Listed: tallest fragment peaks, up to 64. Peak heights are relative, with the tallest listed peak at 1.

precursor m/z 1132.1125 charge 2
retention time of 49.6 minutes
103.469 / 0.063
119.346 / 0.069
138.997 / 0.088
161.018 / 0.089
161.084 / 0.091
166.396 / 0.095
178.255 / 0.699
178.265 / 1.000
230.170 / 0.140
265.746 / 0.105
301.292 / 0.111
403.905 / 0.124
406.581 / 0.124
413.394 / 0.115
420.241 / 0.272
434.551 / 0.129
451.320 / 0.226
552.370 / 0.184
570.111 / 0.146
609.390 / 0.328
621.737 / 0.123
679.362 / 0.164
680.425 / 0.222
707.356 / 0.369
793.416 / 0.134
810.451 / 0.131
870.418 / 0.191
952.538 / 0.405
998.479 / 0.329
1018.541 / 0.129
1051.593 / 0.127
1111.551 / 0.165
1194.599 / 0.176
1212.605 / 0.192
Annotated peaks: 451.320 -> y1+ | 552.370 -> y2+ | 609.390 -> y3+ | 680.425 -> y4+ | 952.538 -> y7+ | 420.241 -> b1+ | 707.356 -> b4+ | 870.418 -> b5+ | 998.479 -> b6+ | 1111.551 -> b7+ | 1212.605 -> b8+ | 1194.599 -> b8-H2O+ | 679.362 -> a4+
Peptide: (tmtpro)-DTGEYQLTVSNAAGTK(tmtpro)
Match probability: 99%
Chemical formula: C85[13C]14H161N21[15N]4O34 | Bond coverage: 11 of 15 | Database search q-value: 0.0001 | Protein: Titin (Ttn, A2ASS6) | Species: Mus musculus | Stretches of unproven order: T2-E4, S10-A12

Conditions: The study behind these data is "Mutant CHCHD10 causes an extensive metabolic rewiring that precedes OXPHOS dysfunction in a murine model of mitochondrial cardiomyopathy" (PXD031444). The analysed material came from Mus musculus. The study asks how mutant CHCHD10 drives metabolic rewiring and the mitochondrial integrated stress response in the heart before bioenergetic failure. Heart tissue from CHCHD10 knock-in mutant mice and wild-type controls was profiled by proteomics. Conditions of this sample: material: heart. Digested with trypsin. Mass spectrometer: Orbitrap Fusion Lumos. Fragmentation method: HCD.